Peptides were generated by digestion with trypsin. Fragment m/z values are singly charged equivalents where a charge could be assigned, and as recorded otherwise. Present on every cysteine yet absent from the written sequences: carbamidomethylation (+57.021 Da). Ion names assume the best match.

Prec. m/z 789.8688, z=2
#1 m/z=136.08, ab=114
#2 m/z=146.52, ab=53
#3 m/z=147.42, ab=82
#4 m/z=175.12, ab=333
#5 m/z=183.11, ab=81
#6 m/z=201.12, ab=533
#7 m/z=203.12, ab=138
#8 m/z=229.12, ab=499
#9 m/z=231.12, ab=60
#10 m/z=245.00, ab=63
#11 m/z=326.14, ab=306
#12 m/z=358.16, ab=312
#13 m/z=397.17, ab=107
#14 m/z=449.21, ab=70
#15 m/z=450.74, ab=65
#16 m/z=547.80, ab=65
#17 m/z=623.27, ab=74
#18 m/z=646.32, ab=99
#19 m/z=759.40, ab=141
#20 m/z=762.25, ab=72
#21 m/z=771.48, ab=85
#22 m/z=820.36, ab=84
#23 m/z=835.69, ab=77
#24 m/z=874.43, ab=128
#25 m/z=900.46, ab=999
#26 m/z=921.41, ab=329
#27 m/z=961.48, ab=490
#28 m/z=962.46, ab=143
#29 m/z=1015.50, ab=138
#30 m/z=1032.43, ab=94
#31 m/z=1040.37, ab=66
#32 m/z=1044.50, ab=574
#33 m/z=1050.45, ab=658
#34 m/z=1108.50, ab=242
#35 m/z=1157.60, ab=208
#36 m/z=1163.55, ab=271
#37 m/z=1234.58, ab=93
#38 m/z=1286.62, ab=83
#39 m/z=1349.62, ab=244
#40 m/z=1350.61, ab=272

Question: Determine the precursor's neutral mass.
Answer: 1577.723 Da, i.e. (m/z − 1.00728) × 2.

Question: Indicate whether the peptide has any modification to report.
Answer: Yes, the peptide bears oxidation on M5.

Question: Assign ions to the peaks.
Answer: 175.12 [y1 +R]; 646.32 [y5]; 759.40 [y6 +L]; 874.43 [y7 +D]; 961.48 [y8 +S]; 1108.50 [y9 +M(+15.99)]; 1350.61 [y11 +EI]; 229.12 [b2 +VE]; 358.16 [b3 +E]; 1044.50 [y9-CH4SO]; 1286.62 [y11-CH4SO]; 201.12 [a2]

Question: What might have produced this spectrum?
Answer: VEEIM(+15.99)SDLNEIDR (0.99)

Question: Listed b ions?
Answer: b2 and b3.

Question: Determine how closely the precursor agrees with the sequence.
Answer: The mass error is -0.8 ppm, as the calculated m/z is 789.8694.

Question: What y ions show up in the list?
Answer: y1, y5, y6, y7, y8, y9 and y11.

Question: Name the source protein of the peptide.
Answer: Cleavage and polyadenylation specificity factor subunit 1 (LOC113499249, A0A7E5W4M1, Trichoplusia ni), residues 1446 to 1458.